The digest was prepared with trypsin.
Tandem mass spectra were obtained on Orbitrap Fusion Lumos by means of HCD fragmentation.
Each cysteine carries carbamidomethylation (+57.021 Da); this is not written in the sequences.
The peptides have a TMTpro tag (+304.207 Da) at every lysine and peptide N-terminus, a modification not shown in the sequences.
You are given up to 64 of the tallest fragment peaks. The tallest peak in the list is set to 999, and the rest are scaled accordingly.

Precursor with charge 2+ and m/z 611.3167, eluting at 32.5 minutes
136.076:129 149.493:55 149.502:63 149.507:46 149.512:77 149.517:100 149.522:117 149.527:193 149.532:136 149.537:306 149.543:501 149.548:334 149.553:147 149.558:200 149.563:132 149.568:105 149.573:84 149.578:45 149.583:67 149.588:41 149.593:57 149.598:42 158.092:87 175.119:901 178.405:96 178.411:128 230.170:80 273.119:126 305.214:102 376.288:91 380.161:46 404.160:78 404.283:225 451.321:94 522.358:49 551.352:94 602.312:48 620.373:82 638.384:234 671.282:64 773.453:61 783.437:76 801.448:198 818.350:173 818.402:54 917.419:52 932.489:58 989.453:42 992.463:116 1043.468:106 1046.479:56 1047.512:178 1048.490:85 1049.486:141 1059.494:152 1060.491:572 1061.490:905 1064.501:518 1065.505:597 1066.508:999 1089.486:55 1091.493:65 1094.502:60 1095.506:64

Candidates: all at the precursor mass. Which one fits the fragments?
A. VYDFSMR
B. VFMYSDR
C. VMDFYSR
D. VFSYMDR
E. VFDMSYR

Option D, VFSYMDR. The counts of b and y ions that match are 4 for A, 7 for B, 4 for C, 9 for D and 6 for E.

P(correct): 0.99
Annotated peaks:
y1+: 175.119
y5+: 671.282
y6+: 818.350
b1+: 404.283
b2+: 551.352
b3+: 638.384
b4+: 801.448
b5+: 932.489
b6+: 1047.512
y1-NH3+: 158.092
y2-NH3+: 273.119
y3-NH3+: 404.160
b3-H2O+: 620.373
b4-H2O+: 783.437
a1+: 376.288
a4+: 773.453
precursor-H2O++: 602.312
imm. Y: 136.076
whole tag: 305.214